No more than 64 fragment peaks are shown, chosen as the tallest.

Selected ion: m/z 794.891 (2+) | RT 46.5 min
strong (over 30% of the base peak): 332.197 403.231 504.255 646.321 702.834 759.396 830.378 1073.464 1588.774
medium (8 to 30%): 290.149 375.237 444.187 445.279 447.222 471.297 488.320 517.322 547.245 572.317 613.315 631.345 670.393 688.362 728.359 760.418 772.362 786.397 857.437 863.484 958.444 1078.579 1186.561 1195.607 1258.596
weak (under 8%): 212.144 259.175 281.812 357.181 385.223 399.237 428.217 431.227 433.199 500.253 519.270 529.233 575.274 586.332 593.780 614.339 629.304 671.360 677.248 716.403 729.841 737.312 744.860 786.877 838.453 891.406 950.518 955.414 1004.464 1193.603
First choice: LAFALDGAPWNEER
Probability correct: 99%
Alternatives: nothing close
Modifications: none | Calculated mass: 1587.7682 Da | Backbone bonds with an ion: 9 of 13 | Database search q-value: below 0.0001 | Organism: Caulobacter vibrioides | Neutral mass: 1587.767 Da
What each peak is: 290.149 (int(AFA)) | 332.197 (b3) | 375.237 (a4) | 385.223 (b4-H2O) | 403.231 (b4) | 433.199 (y3) | 447.222 (int(FALD)) | 529.233 (y4-H2O) | 547.245 (y4) | 593.780 (y10²⁺) | 629.304 (y11²⁺) | 631.345 (b6) | 688.362 (b7) | 702.834 (y12²⁺) | 729.841 (y13-NH3²⁺) | 759.396 (b8) | 830.378 (y6) | 838.453 (b9-H2O) | 958.444 (y8) | 1073.464 (y9) | 1186.561 (y10) | 1588.774 (parent)

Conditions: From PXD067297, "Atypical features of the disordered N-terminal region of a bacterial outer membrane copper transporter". Organism of origin: Caulobacter vibrioides NA1000. Sample conditions: strain: NA1000; medium: PYE. Digestion enzyme: trypsin. Which instrument? timsTOF Pro.